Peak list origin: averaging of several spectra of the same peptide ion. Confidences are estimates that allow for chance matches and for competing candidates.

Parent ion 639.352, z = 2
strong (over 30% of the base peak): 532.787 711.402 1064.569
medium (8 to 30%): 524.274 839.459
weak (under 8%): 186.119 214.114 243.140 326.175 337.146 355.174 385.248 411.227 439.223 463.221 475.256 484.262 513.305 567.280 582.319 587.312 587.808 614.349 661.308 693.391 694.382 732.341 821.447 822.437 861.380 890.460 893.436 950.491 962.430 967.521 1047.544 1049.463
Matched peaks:
y3 +PLR	385.248
y4 +Q	513.305
y5 +T	614.349
y6 +P	711.402
y7 +Q	839.459
y8 +Q	967.521
y8^2+	484.262
y9 +P	1064.569
y9^2+	532.787
y10^2+ +V	582.319
b2 +NV	214.114
b4 +PQ	439.223
b5 +Q	567.280
b8 +PTQ	893.436
y6-H2O	693.391
y6-NH3	694.382
y7-H2O	821.447
y7-NH3	822.437
y7-H2O^2+	411.227
y8-NH3	950.491
y8-H2O^2+	475.256
y9-NH3	1047.544
y9-NH3^2+	524.274
a2	186.119
Best match: NVPQQPTQPLR [confident]
PTMs: none
Elemental formula: C55H92N18O17
Theoretical neutral mass: 1276.6888 Da
Matched intensity: 91%
Backbone bonds with an ion: 8 of 10
Order not fixed by the main ion series: P9-R11

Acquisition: In terms of species, the sample is from Zea mays. How were the ions fragmented? By CID.